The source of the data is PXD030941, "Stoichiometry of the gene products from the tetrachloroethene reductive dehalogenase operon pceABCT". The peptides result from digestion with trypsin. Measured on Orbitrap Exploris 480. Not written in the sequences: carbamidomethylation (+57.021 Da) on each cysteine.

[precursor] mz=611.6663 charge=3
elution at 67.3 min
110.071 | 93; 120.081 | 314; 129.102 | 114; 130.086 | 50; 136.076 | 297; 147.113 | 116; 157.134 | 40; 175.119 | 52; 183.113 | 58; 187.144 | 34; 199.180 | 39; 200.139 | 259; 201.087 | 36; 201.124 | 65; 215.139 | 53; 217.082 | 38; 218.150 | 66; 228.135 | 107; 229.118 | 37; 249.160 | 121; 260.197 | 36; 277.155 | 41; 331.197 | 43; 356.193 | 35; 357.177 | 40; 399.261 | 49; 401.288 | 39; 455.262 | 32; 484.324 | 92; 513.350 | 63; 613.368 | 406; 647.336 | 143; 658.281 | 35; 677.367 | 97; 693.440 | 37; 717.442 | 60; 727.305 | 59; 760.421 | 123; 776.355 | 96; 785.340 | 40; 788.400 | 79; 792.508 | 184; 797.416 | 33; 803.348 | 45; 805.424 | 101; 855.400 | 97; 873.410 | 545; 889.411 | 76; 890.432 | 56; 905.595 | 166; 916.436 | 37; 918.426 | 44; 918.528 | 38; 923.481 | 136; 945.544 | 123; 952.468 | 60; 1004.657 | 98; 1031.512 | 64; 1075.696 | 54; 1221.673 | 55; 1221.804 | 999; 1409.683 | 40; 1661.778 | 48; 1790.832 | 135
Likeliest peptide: NLQVIDNIYIANSDLK (99%)
Calculated monoisotopic mass: 1831.9680 Da; Mass error: +5.0 ppm; Explained intensity: 22%; Cleavages seen: 9 of 15; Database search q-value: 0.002; Measured neutral mass: 1831.977 Da; Order not shown by the fragments: N1-L2, I5-N7, A11-D14
Fragment matches:
129.102	y1-H2O
130.086	y1-NH3
136.076	immonium Y
147.113	y1
200.139	a2
228.135	b2
260.197	y2
356.193	b3
455.262	b4
647.336	y6
760.421	y7
797.416	b7
923.481	y8